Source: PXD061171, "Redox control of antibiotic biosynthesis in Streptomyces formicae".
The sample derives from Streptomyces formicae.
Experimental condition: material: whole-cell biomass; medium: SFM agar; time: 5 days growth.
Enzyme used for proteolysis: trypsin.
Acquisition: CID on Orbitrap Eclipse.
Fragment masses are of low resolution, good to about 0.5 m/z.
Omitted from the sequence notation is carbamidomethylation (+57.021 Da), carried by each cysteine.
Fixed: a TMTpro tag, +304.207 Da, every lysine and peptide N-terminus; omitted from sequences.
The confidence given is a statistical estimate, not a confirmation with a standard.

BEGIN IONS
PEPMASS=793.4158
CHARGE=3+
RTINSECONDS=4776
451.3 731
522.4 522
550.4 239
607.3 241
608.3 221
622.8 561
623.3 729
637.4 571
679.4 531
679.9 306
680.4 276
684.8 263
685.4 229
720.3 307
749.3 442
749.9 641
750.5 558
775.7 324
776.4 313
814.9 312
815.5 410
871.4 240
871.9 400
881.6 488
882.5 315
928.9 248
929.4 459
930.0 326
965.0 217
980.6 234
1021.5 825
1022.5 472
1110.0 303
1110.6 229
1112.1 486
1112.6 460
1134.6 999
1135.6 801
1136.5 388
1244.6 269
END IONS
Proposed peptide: SAEQWDLPHEMLDAK
How sure: 0.99
Elemental formula: C93[13C]14H166N22[15N]4O32S | Monoisotopic mass: 2377.2233 Da | Error: +0.9 ppm | Cleavages seen: 9 of 14 | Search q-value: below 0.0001 | Measured neutral mass: 2377.226 Da
Ion assignments: 451.3 -> y1, 522.4 -> y2, 607.3 -> b8-H2O 2+, 623.3 -> y8 2+, 637.4 -> y3, 679.4 -> y9 2+, 684.8 -> b9 2+, 720.3 -> b4, 749.3 -> b10 2+, 750.5 -> y4, 814.9 -> b11 2+, 871.9 -> b12 2+, 881.6 -> y5, 882.5 -> y5 13C, 929.4 -> b13 2+, 965.0 -> b14 2+, 1021.5 -> b6, 1022.5 -> b6 13C, 1134.6 -> b7, 1135.6 -> b7 13C, 1244.6 -> y8